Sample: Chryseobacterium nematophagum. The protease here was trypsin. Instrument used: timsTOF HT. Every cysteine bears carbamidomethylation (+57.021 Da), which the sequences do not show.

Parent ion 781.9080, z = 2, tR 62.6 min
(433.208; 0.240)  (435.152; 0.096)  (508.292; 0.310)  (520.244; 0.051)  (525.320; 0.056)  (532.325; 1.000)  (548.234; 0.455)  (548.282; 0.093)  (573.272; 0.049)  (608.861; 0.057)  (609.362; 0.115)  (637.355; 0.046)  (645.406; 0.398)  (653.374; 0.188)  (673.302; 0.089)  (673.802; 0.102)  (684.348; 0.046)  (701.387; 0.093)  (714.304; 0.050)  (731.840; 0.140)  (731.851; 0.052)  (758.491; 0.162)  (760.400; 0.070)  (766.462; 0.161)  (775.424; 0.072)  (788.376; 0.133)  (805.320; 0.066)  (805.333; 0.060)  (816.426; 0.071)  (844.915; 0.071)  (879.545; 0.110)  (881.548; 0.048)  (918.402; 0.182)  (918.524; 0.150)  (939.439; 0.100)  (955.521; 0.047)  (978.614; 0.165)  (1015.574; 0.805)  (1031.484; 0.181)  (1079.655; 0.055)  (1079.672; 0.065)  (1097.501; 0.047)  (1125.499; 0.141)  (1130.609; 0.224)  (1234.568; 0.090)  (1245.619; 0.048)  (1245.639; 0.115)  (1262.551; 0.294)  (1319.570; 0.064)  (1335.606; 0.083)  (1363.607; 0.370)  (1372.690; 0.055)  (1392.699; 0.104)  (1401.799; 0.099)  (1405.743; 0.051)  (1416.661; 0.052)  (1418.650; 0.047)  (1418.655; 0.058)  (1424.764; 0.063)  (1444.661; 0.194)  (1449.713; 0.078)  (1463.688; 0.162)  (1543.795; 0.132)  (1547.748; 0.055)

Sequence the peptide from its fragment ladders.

The precursor ion (m/z 781.9080, charge 2+) has a neutral mass of 1561.801 Da.

With water plus a proton (19.018) as the starting point, the y ladder from the C-terminus reads:
y(n) 532.325: +513.307 = residues not identified by this step
y(n) 645.406: +113.081 = L/I
y(n) 758.491: +113.085 = L/I
y(n) 918.524: +160.033 = C(+57.02)
y(n) 1015.574: +97.050 = P
y(n) 1130.609: +115.035 = a mass that would fit D
y(n) 1245.639: +115.030 = D
y(n) 1392.699: +147.060 = F
y(n) 1449.713: +57.014 = G
Between the last y ion and the whole peptide (MH+): 113.10 = L/I

Here is the b series, read from the N-terminus and starting from a proton (1.007):
b(n) 433.208: +432.201 = residues not identified by this step
b(n) 548.234: +115.026 = a mass that would fit D
b(n) 805.320: +257.086 = maybe C(+57.02) + P, or E + Q; order not shown
b(n) 918.402: +113.082 = L/I
b(n) 1031.484: +113.082 = L/I
MH+ - H2O - last b ion: 513.31 = residues not identified by this step

These steps get as far as LGFD<115.026>PCLL<513.307>, leaving the gaps open. Each L may be isoleucine.

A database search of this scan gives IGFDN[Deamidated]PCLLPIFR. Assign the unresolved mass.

115.026: N[Deamidated], 115.027 by calculation
513.307: PIFR, 513.306 by calculation
Total: 1561.796 Da calculated, 1561.801 Da from the precursor.

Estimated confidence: very high, 99%
Fragment matches:
532.325 → y4
1015.574 → y8
548.234 → b5
645.406 → y5
508.292 → y8(2+)
433.208 → b4
1130.609 → y9
918.402 → b8
1031.484 → b9
758.491 → y6
918.524 → y7
1245.639 → y10
1392.699 → y11
435.152 → GFDN[Deamidated] internal
1449.713 → y12
805.320 → b7
520.244 → a5